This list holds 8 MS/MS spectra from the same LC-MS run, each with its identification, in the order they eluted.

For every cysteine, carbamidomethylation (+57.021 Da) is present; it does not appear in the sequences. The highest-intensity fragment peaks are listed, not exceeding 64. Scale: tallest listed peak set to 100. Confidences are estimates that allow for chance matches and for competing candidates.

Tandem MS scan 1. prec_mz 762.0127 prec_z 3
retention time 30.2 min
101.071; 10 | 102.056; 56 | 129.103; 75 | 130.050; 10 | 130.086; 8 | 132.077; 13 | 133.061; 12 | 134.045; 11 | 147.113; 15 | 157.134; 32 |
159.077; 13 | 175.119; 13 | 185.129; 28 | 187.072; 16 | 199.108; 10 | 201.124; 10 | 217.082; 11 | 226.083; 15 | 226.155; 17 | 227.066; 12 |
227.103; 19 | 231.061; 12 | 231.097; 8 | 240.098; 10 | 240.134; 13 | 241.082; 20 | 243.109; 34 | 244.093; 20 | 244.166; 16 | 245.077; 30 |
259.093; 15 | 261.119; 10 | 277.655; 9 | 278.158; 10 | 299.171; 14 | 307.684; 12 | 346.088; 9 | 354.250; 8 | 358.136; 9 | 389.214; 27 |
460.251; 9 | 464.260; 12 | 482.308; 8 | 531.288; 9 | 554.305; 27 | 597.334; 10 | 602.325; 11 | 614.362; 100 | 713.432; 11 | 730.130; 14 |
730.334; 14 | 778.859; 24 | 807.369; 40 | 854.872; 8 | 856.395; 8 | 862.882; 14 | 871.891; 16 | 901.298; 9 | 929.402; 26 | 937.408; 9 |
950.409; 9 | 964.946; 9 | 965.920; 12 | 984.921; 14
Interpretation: LANQDEGPEDEEDEVPKKQN
How sure: firm, 99%
Chemical formula: C93H146N26O41; Monoisotopic mass: 2283.0139 Da
Labelled peaks:
101.071; 10 "imm(Q)" | 102.056; 56 "imm(E)" | 129.103; 75 "?" | 130.050; 10 "?" | 130.086; 8 "?" | 132.077; 13 "?" | 133.061; 12 "y1" | 134.045; 11 "?" | 147.113; 15 "?" | 157.134; 32 "a2" |
159.077; 13 "?" | 175.119; 13 "?" | 185.129; 28 "b2" | 187.072; 16 "?" | 199.108; 10 "?" | 201.124; 10 "?" | 217.082; 11 "?" | 226.083; 15 "?" | 226.155; 17 "?" | 227.066; 12 "?" |
227.103; 19 "?" | 231.061; 12 "?" | 231.097; 8 "?" | 240.098; 10 "?" | 240.134; 13 "?" | 241.082; 20 "?" | 243.109; 34 "y2-H2O" | 244.093; 20 "y2-NH3" | 244.166; 16 "?" | 245.077; 30 "?" |
259.093; 15 "?" | 261.119; 10 "y2" | 277.655; 9 "?" | 278.158; 10 "?" | 299.171; 14 "b3" | 307.684; 12 "y5++" | 346.088; 9 "?" | 354.250; 8 "internal-PKK" | 358.136; 9 "internal-NQD" | 389.214; 27 "y3" |
460.251; 9 "?" | 464.260; 12 "?" | 482.308; 8 "internal-PKKQ" | 531.288; 9 "?" | 554.305; 27 "?" | 597.334; 10 "y5-NH3" | 602.325; 11 "?" | 614.362; 100 "y5" | 713.432; 11 "y6" | 730.130; 14 "?" |
730.334; 14 "y12++" | 778.859; 24 "y13++" | 807.369; 40 "y14++" | 854.872; 8 "?" | 856.395; 8 "?" | 862.882; 14 "y15-H2O++" | 871.891; 16 "y15++" | 901.298; 9 "?" | 929.402; 26 "y16++" | 937.408; 9 "?" |
950.409; 9 "?" | 964.946; 9 "?" | 965.920; 12 "?" | 984.921; 14 "y17-NH3++"

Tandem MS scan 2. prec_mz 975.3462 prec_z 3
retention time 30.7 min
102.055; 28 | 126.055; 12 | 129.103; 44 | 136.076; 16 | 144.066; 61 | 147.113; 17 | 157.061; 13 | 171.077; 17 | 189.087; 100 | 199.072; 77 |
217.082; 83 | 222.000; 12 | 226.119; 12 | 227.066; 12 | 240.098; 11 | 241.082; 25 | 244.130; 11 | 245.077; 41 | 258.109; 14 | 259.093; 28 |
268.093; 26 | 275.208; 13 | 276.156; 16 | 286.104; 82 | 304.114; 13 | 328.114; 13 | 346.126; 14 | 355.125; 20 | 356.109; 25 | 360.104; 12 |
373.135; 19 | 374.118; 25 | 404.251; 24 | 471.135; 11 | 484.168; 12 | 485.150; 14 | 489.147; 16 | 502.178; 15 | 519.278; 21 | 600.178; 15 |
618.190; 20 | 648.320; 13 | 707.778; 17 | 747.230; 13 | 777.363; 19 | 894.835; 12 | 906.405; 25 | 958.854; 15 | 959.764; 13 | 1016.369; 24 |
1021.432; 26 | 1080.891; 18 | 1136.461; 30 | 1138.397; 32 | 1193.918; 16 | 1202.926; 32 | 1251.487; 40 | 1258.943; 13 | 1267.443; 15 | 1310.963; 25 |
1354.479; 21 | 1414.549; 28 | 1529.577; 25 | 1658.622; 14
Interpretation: DTSSEEDEDEEEDYDDDEEEDKEK
How sure: firm, 99%
Chemical formula: C113H162N26O65; Monoisotopic mass: 2923.0170 Da
Labelled peaks:
102.055; 28 "imm(E)" | 126.055; 12 "?" | 129.103; 44 "y1-H2O" | 136.076; 16 "imm(Y)" | 144.066; 61 "?" | 147.113; 17 "y1" | 157.061; 13 "?" | 171.077; 17 "?" | 189.087; 100 "a2" | 199.072; 77 "b2-H2O" |
217.082; 83 "b2" | 222.000; 12 "?" | 226.119; 12 "?" | 227.066; 12 "internal-ED-H2O" | 240.098; 11 "?" | 241.082; 25 "internal-EE-H2O" | 244.130; 11 "internal-DK" | 245.077; 41 "internal-ED" | 258.109; 14 "?" | 259.093; 28 "internal-EE" |
268.093; 26 "?" | 275.208; 13 "?" | 276.156; 16 "y2" | 286.104; 82 "b3-H2O" | 304.114; 13 "b3" | 328.114; 13 "internal-SEE-H2O" | 346.126; 14 "internal-SEE" | 355.125; 20 "?" | 356.109; 25 "internal-EED-H2O" | 360.104; 12 "internal-DED" |
373.135; 19 "b4-H2O" | 374.118; 25 "internal-EED" | 404.251; 24 "y3" | 471.135; 11 "?" | 484.168; 12 "?" | 485.150; 14 "?" | 489.147; 16 "internal-EDED" | 502.178; 15 "b5-H2O" | 519.278; 21 "y4" | 600.178; 15 "?" |
618.190; 20 "?" | 648.320; 13 "y5" | 707.778; 17 "y11++" | 747.230; 13 "?" | 777.363; 19 "y6" | 894.835; 12 "?" | 906.405; 25 "y7" | 958.854; 15 "y15++" | 959.764; 13 "?" | 1016.369; 24 "y16++" |
1021.432; 26 "y8" | 1080.891; 18 "y17++" | 1136.461; 30 "y9" | 1138.397; 32 "y18++" | 1193.918; 16 "y19-H2O++" | 1202.926; 32 "y19++" | 1251.487; 40 "y10" | 1258.943; 13 "y20-NH3++" | 1267.443; 15 "y20++" | 1310.963; 25 "y21++" |
1354.479; 21 "y22++" | 1414.549; 28 "y11" | 1529.577; 25 "y12" | 1658.622; 14 "y13"

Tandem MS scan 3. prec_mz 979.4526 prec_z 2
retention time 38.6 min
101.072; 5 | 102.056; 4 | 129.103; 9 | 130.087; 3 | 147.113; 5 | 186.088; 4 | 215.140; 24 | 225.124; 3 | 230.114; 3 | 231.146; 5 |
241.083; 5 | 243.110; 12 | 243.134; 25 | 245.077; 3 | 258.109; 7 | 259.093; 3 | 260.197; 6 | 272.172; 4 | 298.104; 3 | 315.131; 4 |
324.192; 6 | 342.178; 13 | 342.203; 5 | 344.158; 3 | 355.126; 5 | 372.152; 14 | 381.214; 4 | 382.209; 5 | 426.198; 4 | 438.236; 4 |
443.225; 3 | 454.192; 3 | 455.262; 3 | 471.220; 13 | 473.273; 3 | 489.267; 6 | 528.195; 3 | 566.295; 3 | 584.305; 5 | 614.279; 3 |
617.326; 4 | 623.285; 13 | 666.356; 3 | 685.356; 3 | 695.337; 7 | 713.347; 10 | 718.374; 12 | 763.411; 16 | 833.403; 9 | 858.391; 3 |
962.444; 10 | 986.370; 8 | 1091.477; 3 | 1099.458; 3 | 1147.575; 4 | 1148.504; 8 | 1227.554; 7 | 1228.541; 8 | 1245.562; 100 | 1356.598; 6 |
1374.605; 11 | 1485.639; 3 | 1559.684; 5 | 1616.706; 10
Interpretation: EIVGGQEPGEEDTQNDLK
How sure: firm, 99%
Chemical formula: C80H128N22O35; Monoisotopic mass: 1956.8912 Da
Labelled peaks:
101.072; 5 "imm(Q)" | 102.056; 4 "a1" | 129.103; 9 "y1-H2O" | 130.087; 3 "y1-NH3" | 147.113; 5 "y1" | 186.088; 4 "internal-GQ" | 215.140; 24 "a2" | 225.124; 3 "b2-H2O" | 230.114; 3 "internal-TQ" | 231.146; 5 "?" |
241.083; 5 "internal-EE-H2O" | 243.110; 12 "internal-QN" | 243.134; 25 "b2" | 245.077; 3 "internal-ED" | 258.109; 7 "internal-QE" | 259.093; 3 "internal-EE" | 260.197; 6 "y2" | 272.172; 4 "?" | 298.104; 3 "?" | 315.131; 4 "internal-GQE" |
324.192; 6 "b3-H2O" | 342.178; 13 "internal-VGGQ" | 342.203; 5 "b3" | 344.158; 3 "internal-TQN" | 355.126; 5 "?" | 372.152; 14 "internal-GGQE" | 381.214; 4 "b4-H2O" | 382.209; 5 "?" | 426.198; 4 "?" | 438.236; 4 "b5-H2O" |
443.225; 3 "?" | 454.192; 3 "?" | 455.262; 3 "?" | 471.220; 13 "internal-QNDL" | 473.273; 3 "?" | 489.267; 6 "y4" | 528.195; 3 "internal-PGEED" | 566.295; 3 "b6-H2O" | 584.305; 5 "b6" | 614.279; 3 "y11-H2O++" |
617.326; 4 "y5" | 623.285; 13 "y11++" | 666.356; 3 "?" | 685.356; 3 "a7" | 695.337; 7 "b7-H2O" | 713.347; 10 "b7" | 718.374; 12 "y6" | 763.411; 16 "?" | 833.403; 9 "y7" | 858.391; 3 "y16++" |
962.444; 10 "y8" | 986.370; 8 "?" | 1091.477; 3 "?" | 1099.458; 3 "?" | 1147.575; 4 "?" | 1148.504; 8 "y10" | 1227.554; 7 "y11-H2O" | 1228.541; 8 "y11-NH3" | 1245.562; 100 "y11" | 1356.598; 6 "y12-H2O" |
1374.605; 11 "y12" | 1485.639; 3 "y13-NH3" | 1559.684; 5 "y14" | 1616.706; 10 "y15"

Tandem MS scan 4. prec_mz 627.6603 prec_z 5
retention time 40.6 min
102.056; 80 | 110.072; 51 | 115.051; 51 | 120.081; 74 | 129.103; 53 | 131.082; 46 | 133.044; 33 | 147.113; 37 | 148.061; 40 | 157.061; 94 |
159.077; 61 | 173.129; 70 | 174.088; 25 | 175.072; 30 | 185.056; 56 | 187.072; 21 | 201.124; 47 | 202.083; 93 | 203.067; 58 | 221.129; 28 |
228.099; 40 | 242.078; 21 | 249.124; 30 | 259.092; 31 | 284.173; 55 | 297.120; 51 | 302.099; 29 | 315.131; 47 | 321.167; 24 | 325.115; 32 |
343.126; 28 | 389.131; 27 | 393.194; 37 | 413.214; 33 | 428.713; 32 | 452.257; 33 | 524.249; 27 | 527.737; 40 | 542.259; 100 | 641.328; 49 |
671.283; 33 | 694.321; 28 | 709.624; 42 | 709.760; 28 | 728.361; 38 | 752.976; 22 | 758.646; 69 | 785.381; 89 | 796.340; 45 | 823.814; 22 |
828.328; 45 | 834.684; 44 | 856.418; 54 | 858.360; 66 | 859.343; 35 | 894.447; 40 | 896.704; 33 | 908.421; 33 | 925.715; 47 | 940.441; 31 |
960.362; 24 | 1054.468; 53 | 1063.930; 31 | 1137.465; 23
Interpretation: SNGTSDADLFDSHDDRDDDAEAGSVEEHK
How sure: firm, 99%
Chemical formula: C124H184N38O58; Monoisotopic mass: 3133.2617 Da
Labelled peaks:
102.056; 80 "imm(E)" | 110.072; 51 "imm(H)" | 115.051; 51 "?" | 120.081; 74 "imm(F)" | 129.103; 53 "y1-H2O" | 131.082; 46 "internal-GT-CO" | 133.044; 33 "?" | 147.113; 37 "y1" | 148.061; 40 "?" | 157.061; 94 "?" |
159.077; 61 "internal-GT" | 173.129; 70 "?" | 174.088; 25 "a2" | 175.072; 30 "internal-SD-CO" | 185.056; 56 "b2-NH3" | 187.072; 21 "internal-DA" | 201.124; 47 "?" | 202.083; 93 "b2" | 203.067; 58 "internal-SD" | 221.129; 28 "?" |
228.099; 40 "?" | 242.078; 21 "b3-NH3" | 249.124; 30 "?" | 259.092; 31 "internal-EE" | 284.173; 55 "y2" | 297.120; 51 "?" | 302.099; 29 "internal-DAD" | 315.131; 47 "?" | 321.167; 24 "y5++" | 325.115; 32 "?" |
343.126; 28 "b4-NH3" | 389.131; 27 "internal-SDAD" | 393.194; 37 "y7++" | 413.214; 33 "y3" | 428.713; 32 "y8++" | 452.257; 33 "?" | 524.249; 27 "y4-H2O" | 527.737; 40 "?" | 542.259; 100 "y4" | 641.328; 49 "y5" |
671.283; 33 "y18+++" | 694.321; 28 "?" | 709.624; 42 "y19+++" | 709.760; 28 "?" | 728.361; 38 "y6" | 752.976; 22 "?" | 758.646; 69 "y20+++" | 785.381; 89 "y7" | 796.340; 45 "y21+++" | 823.814; 22 "?" |
828.328; 45 "?" | 834.684; 44 "y22+++" | 856.418; 54 "y8" | 858.360; 66 "y23+++" | 859.343; 35 "?" | 894.447; 40 "?" | 896.704; 33 "y24+++" | 908.421; 33 "?" | 925.715; 47 "y25+++" | 940.441; 31 "?" |
960.362; 24 "?" | 1054.468; 53 "?" | 1063.930; 31 "y19++" | 1137.465; 23 "y20++"

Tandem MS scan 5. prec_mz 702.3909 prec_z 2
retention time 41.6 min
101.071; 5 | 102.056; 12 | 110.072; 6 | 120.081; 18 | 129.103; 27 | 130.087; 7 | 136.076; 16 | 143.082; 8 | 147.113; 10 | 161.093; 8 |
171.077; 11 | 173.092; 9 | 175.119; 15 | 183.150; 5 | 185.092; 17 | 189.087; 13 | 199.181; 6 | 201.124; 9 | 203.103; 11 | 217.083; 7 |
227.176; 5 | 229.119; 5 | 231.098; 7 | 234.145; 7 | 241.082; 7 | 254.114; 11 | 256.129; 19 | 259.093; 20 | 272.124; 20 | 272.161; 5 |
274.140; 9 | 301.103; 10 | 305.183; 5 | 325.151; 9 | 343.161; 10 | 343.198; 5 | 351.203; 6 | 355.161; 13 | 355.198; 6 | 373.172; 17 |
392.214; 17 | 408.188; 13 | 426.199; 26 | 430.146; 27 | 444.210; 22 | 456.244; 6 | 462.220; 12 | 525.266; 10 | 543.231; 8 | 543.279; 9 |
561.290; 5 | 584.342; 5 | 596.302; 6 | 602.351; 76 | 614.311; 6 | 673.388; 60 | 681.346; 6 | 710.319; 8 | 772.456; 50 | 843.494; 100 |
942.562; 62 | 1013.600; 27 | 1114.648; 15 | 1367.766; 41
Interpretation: TSTTAVAVAPLSASK
How sure: firm, 99%
Chemical formula: C60H106N16O22; Monoisotopic mass: 1402.7668 Da
Labelled peaks:
101.071; 5 "?" | 102.056; 12 "?" | 110.072; 6 "?" | 120.081; 18 "?" | 129.103; 27 "y1-H2O" | 130.087; 7 "y1-NH3" | 136.076; 16 "?" | 143.082; 8 "?" | 147.113; 10 "y1" | 161.093; 8 "a2" |
171.077; 11 "b2-H2O" | 173.092; 9 "internal-TA" | 175.119; 15 "?" | 183.150; 5 "?" | 185.092; 17 "internal-TT-H2O" | 189.087; 13 "b2" | 199.181; 6 "?" | 201.124; 9 "internal-LS" | 203.103; 11 "internal-TT" | 217.083; 7 "?" |
227.176; 5 "?" | 229.119; 5 "?" | 231.098; 7 "?" | 234.145; 7 "y2" | 241.082; 7 "?" | 254.114; 11 "?" | 256.129; 19 "internal-TTA-H2O" | 259.093; 20 "?" | 272.124; 20 "b3-H2O" | 272.161; 5 "internal-TAV" |
274.140; 9 "internal-TTA" | 301.103; 10 "?" | 305.183; 5 "y3" | 325.151; 9 "?" | 343.161; 10 "?" | 343.198; 5 "internal-TAVA" | 351.203; 6 "?" | 355.161; 13 "?" | 355.198; 6 "?" | 373.172; 17 "b4-H2O" |
392.214; 17 "y4" | 408.188; 13 "?" | 426.199; 26 "?" | 430.146; 27 "?" | 444.210; 22 "b5-H2O" | 456.244; 6 "internal-PLSAS" | 462.220; 12 "b5" | 525.266; 10 "?" | 543.231; 8 "?" | 543.279; 9 "b6-H2O" |
561.290; 5 "b6" | 584.342; 5 "y6-H2O" | 596.302; 6 "?" | 602.351; 76 "y6" | 614.311; 6 "b7-H2O" | 673.388; 60 "y7" | 681.346; 6 "?" | 710.319; 8 "?" | 772.456; 50 "y8" | 843.494; 100 "y9" |
942.562; 62 "y10" | 1013.600; 27 "y11" | 1114.648; 15 "y12" | 1367.766; 41 "?"

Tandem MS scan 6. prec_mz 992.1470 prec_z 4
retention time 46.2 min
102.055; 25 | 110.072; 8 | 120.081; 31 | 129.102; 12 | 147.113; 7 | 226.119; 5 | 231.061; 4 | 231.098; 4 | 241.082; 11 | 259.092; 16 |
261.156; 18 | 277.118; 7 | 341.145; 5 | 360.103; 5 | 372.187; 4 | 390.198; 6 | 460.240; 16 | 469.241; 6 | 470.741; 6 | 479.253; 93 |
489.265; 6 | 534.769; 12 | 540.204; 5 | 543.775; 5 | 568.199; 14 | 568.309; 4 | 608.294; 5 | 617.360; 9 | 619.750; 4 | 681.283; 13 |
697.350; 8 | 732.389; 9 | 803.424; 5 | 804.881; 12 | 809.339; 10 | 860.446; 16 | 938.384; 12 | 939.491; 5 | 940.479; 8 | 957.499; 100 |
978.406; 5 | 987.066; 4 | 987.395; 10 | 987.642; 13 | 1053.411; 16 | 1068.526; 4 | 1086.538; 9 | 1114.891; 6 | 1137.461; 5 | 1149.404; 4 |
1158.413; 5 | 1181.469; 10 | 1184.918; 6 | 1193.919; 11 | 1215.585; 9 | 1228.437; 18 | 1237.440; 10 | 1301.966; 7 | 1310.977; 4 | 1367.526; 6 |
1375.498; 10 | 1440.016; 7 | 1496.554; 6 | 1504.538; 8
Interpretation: DEAHLQEDQGEEECFHDCSASFEEEPGADKVENK
How sure: good, 90%
Chemical formula: C162H237N45O68S2; Monoisotopic mass: 3964.5912 Da
Labelled peaks:
102.055; 25 "imm(E)" | 110.072; 8 "imm(H)" | 120.081; 31 "imm(F)" | 129.102; 12 "y1-H2O" | 147.113; 7 "y1" | 226.119; 5 "internal-PGA" | 231.061; 4 "?" | 231.098; 4 "internal-EE-CO" | 241.082; 11 "internal-EE-H2O" | 259.092; 16 "internal-EE" |
261.156; 18 "y2" | 277.118; 7 "internal-FE" | 341.145; 5 "internal-PGAD" | 360.103; 5 "?" | 372.187; 4 "y3-H2O" | 390.198; 6 "y3" | 460.240; 16 "?" | 469.241; 6 "internal-PGADK" | 470.741; 6 "y9-NH3++" | 479.253; 93 "y9++" |
489.265; 6 "y4" | 534.769; 12 "y10-H2O++" | 540.204; 5 "?" | 543.775; 5 "y10++" | 568.199; 14 "?" | 568.309; 4 "internal-PGADKV" | 608.294; 5 "y11++" | 617.360; 9 "y5" | 619.750; 4 "?" | 681.283; 13 "?" |
697.350; 8 "?" | 732.389; 9 "y6" | 803.424; 5 "y7" | 804.881; 12 "?" | 809.339; 10 "?" | 860.446; 16 "y8" | 938.384; 12 "b8" | 939.491; 5 "y9-H2O" | 940.479; 8 "y9-NH3" | 957.499; 100 "y9" |
978.406; 5 "?" | 987.066; 4 "?" | 987.395; 10 "?" | 987.642; 13 "p-H2O++++" | 1053.411; 16 "?" | 1068.526; 4 "y10-H2O" | 1086.538; 9 "y10" | 1114.891; 6 "?" | 1137.461; 5 "?" | 1149.404; 4 "?" |
1158.413; 5 "?" | 1181.469; 10 "?" | 1184.918; 6 "?" | 1193.919; 11 "?" | 1215.585; 9 "y11" | 1228.437; 18 "?" | 1237.440; 10 "?" | 1301.966; 7 "?" | 1310.977; 4 "?" | 1367.526; 6 "?" |
1375.498; 10 "?" | 1440.016; 7 "?" | 1496.554; 6 "b25-NH3++" | 1504.538; 8 "?"

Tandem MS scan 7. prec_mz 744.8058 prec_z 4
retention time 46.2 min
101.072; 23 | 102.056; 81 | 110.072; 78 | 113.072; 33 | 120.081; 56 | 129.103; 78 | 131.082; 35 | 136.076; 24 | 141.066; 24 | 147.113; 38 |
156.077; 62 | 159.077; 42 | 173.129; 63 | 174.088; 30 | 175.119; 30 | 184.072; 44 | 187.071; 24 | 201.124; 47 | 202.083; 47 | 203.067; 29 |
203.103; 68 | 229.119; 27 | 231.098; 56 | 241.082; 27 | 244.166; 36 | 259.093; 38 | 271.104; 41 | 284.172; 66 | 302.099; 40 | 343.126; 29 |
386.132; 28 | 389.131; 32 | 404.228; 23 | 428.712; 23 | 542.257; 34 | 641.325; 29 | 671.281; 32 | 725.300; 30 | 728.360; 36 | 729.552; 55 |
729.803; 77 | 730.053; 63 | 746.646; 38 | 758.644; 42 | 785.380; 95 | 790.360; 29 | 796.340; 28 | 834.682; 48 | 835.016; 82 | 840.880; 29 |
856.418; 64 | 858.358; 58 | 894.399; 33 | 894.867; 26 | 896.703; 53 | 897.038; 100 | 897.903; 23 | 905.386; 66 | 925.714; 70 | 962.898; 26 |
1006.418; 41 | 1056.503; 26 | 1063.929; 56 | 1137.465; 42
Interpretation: [Carbamyl]-GTSDADLFDSHDDRDDDAEAGSVEEHK
How sure: firm, 99%
Chemical formula: C118H174N36O55; Monoisotopic mass: 2975.1925 Da
Labelled peaks:
101.072; 23 "?" | 102.056; 81 "imm(E)" | 110.072; 78 "imm(H)" | 113.072; 33 "?" | 120.081; 56 "imm(F)" | 129.103; 78 "y1-H2O" | 131.082; 35 "?" | 136.076; 24 "?" | 141.066; 24 "?" | 147.113; 38 "y1" |
156.077; 62 "?" | 159.077; 42 "internal-DA-CO" | 173.129; 63 "?" | 174.088; 30 "a2" | 175.119; 30 "?" | 184.072; 44 "b2-H2O" | 187.071; 24 "internal-DA" | 201.124; 47 "internal-DL-CO" | 202.083; 47 "b2" | 203.067; 29 "internal-SD" |
203.103; 68 "?" | 229.119; 27 "internal-DL" | 231.098; 56 "internal-EE-CO" | 241.082; 27 "internal-EE-H2O" | 244.166; 36 "?" | 259.093; 38 "internal-EE" | 271.104; 41 "b3-H2O" | 284.172; 66 "y2" | 302.099; 40 "internal-DAD" | 343.126; 29 "?" |
386.132; 28 "b4-H2O" | 389.131; 32 "internal-SDAD" | 404.228; 23 "?" | 428.712; 23 "y8++" | 542.257; 34 "y4" | 641.325; 29 "y5" | 671.281; 32 "y18+++" | 725.300; 30 "?" | 728.360; 36 "y6" | 729.552; 55 "?" |
729.803; 77 "?" | 730.053; 63 "?" | 746.646; 38 "?" | 758.644; 42 "y20+++" | 785.380; 95 "y7" | 790.360; 29 "?" | 796.340; 28 "y21+++" | 834.682; 48 "y22+++" | 835.016; 82 "y22+++ iso1" | 840.880; 29 "?" |
856.418; 64 "y8" | 858.358; 58 "y23+++" | 894.399; 33 "?" | 894.867; 26 "?" | 896.703; 53 "y24+++" | 897.038; 100 "y24+++ iso1" | 897.903; 23 "?" | 905.386; 66 "?" | 925.714; 70 "y25+++" | 962.898; 26 "y17++" |
1006.418; 41 "y18++" | 1056.503; 26 "y10" | 1063.929; 56 "y19++" | 1137.465; 42 "y20++"

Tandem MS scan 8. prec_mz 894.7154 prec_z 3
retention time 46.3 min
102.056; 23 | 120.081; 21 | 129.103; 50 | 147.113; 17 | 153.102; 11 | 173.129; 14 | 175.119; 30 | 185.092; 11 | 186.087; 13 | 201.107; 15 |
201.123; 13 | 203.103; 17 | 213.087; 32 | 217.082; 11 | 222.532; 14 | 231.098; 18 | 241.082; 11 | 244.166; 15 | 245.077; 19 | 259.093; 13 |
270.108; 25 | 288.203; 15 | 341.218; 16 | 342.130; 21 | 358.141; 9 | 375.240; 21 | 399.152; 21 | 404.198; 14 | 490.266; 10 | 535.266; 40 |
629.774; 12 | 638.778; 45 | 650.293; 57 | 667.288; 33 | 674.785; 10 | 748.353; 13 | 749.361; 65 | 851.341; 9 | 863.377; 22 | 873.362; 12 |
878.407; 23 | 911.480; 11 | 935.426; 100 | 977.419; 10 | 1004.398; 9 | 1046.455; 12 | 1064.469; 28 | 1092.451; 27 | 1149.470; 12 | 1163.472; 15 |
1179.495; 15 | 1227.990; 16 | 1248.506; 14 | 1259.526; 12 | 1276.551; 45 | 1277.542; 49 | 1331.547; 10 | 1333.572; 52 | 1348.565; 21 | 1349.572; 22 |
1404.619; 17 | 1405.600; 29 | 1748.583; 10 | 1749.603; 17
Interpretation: KFVDEEDGGDGQAGPDEGEVDSCLR with an M+1 precursor
How sure: good, 90%
Chemical formula: C108H165N31O47S; Monoisotopic mass: 2680.1195 Da
Labelled peaks:
102.056; 23 "imm(E)" | 120.081; 21 "imm(F)" | 129.103; 50 "?" | 147.113; 17 "?" | 153.102; 11 "?" | 173.129; 14 "?" | 175.119; 30 "y1" | 185.092; 11 "internal-PD-CO" | 186.087; 13 "internal-GQ" | 201.107; 15 "?" |
201.123; 13 "?" | 203.103; 17 "?" | 213.087; 32 "internal-PD" | 217.082; 11 "internal-DE-CO" | 222.532; 14 "?" | 231.098; 18 "internal-EE-CO" | 241.082; 11 "internal-EE-H2O" | 244.166; 15 "?" | 245.077; 19 "internal-DE" | 259.093; 13 "internal-EE" |
270.108; 25 "internal-GPD" | 288.203; 15 "y2" | 341.218; 16 "?" | 342.130; 21 "internal-PDE" | 358.141; 9 "?" | 375.240; 21 "b3" | 399.152; 21 "internal-GPDE" | 404.198; 14 "?" | 490.266; 10 "b4" | 535.266; 40 "y4" |
629.774; 12 "y11-H2O++" | 638.778; 45 "y11++" | 650.293; 57 "y5" | 667.288; 33 "y12++" | 674.785; 10 "b13++" | 748.353; 13 "b6" | 749.361; 65 "y6" | 851.341; 9 "?" | 863.377; 22 "b7" | 873.362; 12 "?" |
878.407; 23 "y7" | 911.480; 11 "?" | 935.426; 100 "y8" | 977.419; 10 "b9" | 1004.398; 9 "?" | 1046.455; 12 "y9-H2O" | 1064.469; 28 "y9" | 1092.451; 27 "b10" | 1149.470; 12 "b11" | 1163.472; 15 "?" |
1179.495; 15 "y10" | 1227.990; 16 "?" | 1248.506; 14 "?" | 1259.526; 12 "b12-H2O" | 1276.551; 45 "y11" | 1277.542; 49 "?" | 1331.547; 10 "b13-NH3" | 1333.572; 52 "y12" | 1348.565; 21 "b13" | 1349.572; 22 "b13 iso1" |
1404.619; 17 "y13" | 1405.600; 29 "b14" | 1748.583; 10 "?" | 1749.603; 17 "?"

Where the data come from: Sample source (organism): Homo sapiens. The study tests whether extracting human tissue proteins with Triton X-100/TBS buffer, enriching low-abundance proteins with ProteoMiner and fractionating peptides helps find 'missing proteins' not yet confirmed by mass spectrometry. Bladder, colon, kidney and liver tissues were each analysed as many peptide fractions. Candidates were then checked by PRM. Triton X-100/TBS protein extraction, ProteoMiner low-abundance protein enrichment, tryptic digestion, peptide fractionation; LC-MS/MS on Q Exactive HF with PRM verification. Fragmentation was carried out by HCD.